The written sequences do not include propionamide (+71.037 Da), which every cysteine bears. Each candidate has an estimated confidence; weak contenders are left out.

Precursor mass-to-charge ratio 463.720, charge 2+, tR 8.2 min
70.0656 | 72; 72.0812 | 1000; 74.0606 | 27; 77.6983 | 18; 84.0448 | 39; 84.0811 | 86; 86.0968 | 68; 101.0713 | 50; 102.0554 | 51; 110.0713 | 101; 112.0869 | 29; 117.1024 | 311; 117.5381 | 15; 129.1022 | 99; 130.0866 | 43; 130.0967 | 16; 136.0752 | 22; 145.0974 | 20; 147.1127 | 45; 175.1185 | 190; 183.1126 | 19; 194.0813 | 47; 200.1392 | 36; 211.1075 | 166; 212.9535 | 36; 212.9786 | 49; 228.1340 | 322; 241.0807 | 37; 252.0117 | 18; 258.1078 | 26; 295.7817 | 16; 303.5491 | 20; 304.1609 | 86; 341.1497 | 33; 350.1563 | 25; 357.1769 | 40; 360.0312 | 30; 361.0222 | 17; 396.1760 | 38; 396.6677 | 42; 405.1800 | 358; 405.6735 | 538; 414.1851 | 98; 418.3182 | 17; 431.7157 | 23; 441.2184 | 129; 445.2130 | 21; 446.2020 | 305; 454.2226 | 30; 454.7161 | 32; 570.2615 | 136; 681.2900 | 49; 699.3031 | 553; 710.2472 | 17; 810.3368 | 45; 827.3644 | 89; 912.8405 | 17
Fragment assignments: 72.08 -> V immonium; 699.30 -> y5; 405.67 -> y6-NH3(2+); 405.18 -> y6-H2O(2+); 228.13 -> b2; 175.12 -> y1; 211.11 -> b2-NH3; 570.26 -> y4; 441.22 -> y3; 110.07 -> H immonium; 414.19 -> y6(2+); 827.36 -> y6; 102.06 -> E immonium; 101.07 -> Q immonium; 681.29 -> y5-H2O; 810.34 -> y6-NH3; 357.18 -> b3; 84.04 -> E-H2O immonium; 200.14 -> a2; 341.15 -> y5-H2O(2+); 454.72 -> precursor-H2O(2+); 112.09 -> R-NH3 immonium; 258.11 -> int QE; 350.16 -> y5(2+)
Proposed peptide: VQEEEHR [fair]
Precursor neutral mass: 925.425 Da

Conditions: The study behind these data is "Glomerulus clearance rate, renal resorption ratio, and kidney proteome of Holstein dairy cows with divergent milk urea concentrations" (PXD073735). The sample was obtained from Bos taurus. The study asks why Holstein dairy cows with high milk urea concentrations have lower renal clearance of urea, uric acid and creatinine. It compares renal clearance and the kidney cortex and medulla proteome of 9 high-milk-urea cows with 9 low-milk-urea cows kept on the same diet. Enzyme: trypsin. Instrument = Q Exactive HF.